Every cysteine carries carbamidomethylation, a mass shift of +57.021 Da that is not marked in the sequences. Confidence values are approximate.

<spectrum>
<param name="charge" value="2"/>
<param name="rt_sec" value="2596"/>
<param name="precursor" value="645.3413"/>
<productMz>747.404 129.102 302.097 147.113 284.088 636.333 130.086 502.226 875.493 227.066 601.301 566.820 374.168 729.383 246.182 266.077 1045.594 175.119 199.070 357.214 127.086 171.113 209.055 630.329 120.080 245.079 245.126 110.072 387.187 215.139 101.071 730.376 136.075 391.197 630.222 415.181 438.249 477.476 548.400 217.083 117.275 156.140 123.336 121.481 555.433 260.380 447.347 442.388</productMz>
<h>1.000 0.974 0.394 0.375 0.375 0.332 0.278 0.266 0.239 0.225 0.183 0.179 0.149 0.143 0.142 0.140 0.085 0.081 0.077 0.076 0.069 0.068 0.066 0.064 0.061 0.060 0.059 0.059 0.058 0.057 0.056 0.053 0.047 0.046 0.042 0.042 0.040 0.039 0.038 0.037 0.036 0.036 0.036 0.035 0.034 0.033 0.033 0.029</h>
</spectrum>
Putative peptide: (+42.01)-DSGLKPFEQVK
Confidence: probable, 90%
Modified residues: acetylation on the N-terminus; From protein: Long-chain-fatty-acid--CoA ligase 1 (ACSL1, P33121); Residues: 644-654; Species: Homo sapiens; Observed mass: 1288.668 Da
Fragment ions:
| m/z | ion |
|---|---|
| 101.071 | Imm-Q |
| 120.080 | Imm-F |
| 129.102 | y1-H2O |
| 130.086 | y1-NH3 |
| 147.113 | y1 |
| 171.113 | internal GL |
| 217.083 | a2 |
| 227.066 | b2-H2O |
| 245.079 | b2 |
| 245.126 | internal PF |
| 246.182 | y2 |
| 284.088 | b3-H2O |
| 302.097 | b3 |
| 357.214 | y3-NH3 |
| 374.168 | internal PFE |
| 387.187 | a4 |
| 415.181 | b4 |
| 438.249 | y7^2 |
| 502.226 | internal PFEQ |
| 566.820 | y10^2 |
| 601.301 | internal PFEQV |
| 636.333 | parent-H2O^2 |
| 729.383 | y6-H2O |
| 730.376 | y6-NH3 |
| 747.404 | y6 |
| 875.493 | y7 |
| 1045.594 | y9 |

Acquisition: Origin (species): Homo sapiens. Recorded for this sample: run type: fraction series; material: kidney cortex biopsy, pooled; fraction: gel slice 10. The sample was digested using trypsin. The data come from Q Exactive HF.